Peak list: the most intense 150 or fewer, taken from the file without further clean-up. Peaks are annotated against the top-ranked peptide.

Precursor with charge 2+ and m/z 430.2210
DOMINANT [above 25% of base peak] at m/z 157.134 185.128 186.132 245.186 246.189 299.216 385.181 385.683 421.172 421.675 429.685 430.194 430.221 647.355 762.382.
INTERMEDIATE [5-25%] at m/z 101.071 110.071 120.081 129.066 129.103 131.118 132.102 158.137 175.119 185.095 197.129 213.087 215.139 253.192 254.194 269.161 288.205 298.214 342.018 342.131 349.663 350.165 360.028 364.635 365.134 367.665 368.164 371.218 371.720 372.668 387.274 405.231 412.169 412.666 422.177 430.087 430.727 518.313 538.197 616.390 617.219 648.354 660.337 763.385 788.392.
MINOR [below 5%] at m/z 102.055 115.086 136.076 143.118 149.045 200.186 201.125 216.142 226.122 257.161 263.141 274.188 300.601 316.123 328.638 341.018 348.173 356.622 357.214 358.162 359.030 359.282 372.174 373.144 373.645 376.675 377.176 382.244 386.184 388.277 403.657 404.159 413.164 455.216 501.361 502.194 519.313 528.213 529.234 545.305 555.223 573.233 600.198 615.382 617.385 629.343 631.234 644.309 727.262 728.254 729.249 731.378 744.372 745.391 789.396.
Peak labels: 102.055 -> imm E | 175.119 -> y1 | 185.095 -> a2 | 213.087 -> b2 | 257.161 -> y2-NH3 | 274.188 -> y2 | 342.131 -> b3 | 358.162 -> int. DEL | 405.231 -> y3 | 430.221 -> precursor²⁺ | 430.727 -> precursor²⁺ iso1 | 455.216 -> b4 | 518.313 -> y4 | 519.313 -> y4 iso1 | 629.343 -> y5-H2O | 647.355 -> y5 | 648.354 -> y5 iso1 | 744.372 -> y6-H2O | 762.382 -> y6 | 763.385 -> y6 iso1
Proposed peptide: PDELMVR (firm)
Modified residues: none | Theoretical neutral mass: 858.4269 Da | Matched intensity: 20% | Bonds covered: 6 of 6 | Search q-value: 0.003 | Termini: one end was not made by the enzyme | Order not shown by the fragments: none

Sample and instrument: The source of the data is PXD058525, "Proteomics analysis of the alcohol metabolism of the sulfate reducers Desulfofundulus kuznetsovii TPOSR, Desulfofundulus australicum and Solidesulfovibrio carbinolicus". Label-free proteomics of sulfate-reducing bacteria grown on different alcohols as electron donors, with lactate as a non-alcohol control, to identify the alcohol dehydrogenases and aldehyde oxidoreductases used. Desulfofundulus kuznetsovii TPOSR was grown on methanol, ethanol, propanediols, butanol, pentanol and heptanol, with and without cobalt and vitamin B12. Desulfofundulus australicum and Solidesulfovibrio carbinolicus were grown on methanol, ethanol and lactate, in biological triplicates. Mid-exponential cells pelleted, sonicated, reduced (DTT), urea-denatured, acrylamide-alkylated, protein aggregation capture on magnetic beads, on-bead trypsin digestion, C8 cleanup; label-free nLC-MS/MS on Orbitrap Exploris 480. Sample details: organism: Desulfofundulus kuznetsovii; strain: TPOSR; material: cells; genotype: wild type; treatment: electron donor: lactate (control); dose: 20 mM; time: mid-exponential phase; setting: 55 °C. Digestion protease: trypsin. Precursors were fragmented using HCD; instrument: Orbitrap Exploris 480.